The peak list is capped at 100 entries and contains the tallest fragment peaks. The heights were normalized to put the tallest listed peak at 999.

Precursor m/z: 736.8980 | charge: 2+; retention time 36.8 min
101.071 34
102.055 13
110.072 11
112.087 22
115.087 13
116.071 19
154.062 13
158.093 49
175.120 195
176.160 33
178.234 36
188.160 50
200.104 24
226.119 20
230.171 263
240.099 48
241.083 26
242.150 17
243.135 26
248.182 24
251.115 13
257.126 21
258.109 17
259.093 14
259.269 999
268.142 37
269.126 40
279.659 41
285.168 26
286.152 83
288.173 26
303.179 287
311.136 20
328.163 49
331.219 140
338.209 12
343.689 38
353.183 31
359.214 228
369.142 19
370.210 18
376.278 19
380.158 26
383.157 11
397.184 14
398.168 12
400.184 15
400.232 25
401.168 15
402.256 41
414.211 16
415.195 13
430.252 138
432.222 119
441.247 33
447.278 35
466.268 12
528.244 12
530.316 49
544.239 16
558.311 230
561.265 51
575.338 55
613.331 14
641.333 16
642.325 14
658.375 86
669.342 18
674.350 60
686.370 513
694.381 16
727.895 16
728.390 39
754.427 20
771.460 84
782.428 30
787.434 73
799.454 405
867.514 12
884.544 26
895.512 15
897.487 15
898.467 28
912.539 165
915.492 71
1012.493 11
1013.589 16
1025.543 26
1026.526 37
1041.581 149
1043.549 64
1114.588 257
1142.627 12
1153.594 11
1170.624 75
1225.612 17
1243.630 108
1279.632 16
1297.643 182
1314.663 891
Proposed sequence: [+229.1629]-EAQQLIEEQR (prob. 0.99)
Formula: C59[13C]4H106N17[15N]O22 | Cleavages seen: 9 of 9 | Species: Bacillus subtilis | Neutral mass: 1471.781 Da
Annotation:
686.370: b4
799.454: b5
303.179: y2
230.171: intact tag
1114.588: y9
558.311: b3
359.214: b1
175.120: y1
912.539: b6
1041.581: b7
331.219: a1
430.252: b2
432.222: y3
658.375: a4
771.460: a5
286.152: y2-NH3
1170.624: b8
787.434: y6
915.492: y7
1043.549: y8
674.350: y5
561.265: y4
158.093: y1-NH3
530.316: a3
328.163: int(AQQ)
240.099: int(EQ-H2O)
402.256: a2
728.390: precursor-NH3^2
1026.526: y8-NH3
101.071: imm(Q)
441.247: int(AQQL)
782.428: b5-NH3
898.467: y7-NH3
241.083: int(EE-H2O)
243.135: int(IE)
1025.543: y8-H2O
884.544: a6
285.168: y2-H2O
200.104: int(AQ)
112.087: imm(R-NH3)
257.126: int(QQ)
370.210: int(QQL)
669.342: b4-NH3
258.109: int(EQ)
242.150: int(QL)
727.895: precursor-H2O^2
1013.589: a7
544.239: y4-NH3
414.211: y3-H2O
897.487: y7-H2O
895.512: b6-NH3
259.093: int(EE)
415.195: y3-NH3
102.055: imm(E)
1142.627: a8
1153.594: b8-NH3

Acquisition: Derived from Bacillus subtilis PY79. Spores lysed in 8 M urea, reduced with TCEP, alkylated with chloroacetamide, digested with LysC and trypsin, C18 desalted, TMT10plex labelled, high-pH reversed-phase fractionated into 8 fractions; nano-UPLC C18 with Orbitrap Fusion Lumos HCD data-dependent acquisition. Digestion: trypsin.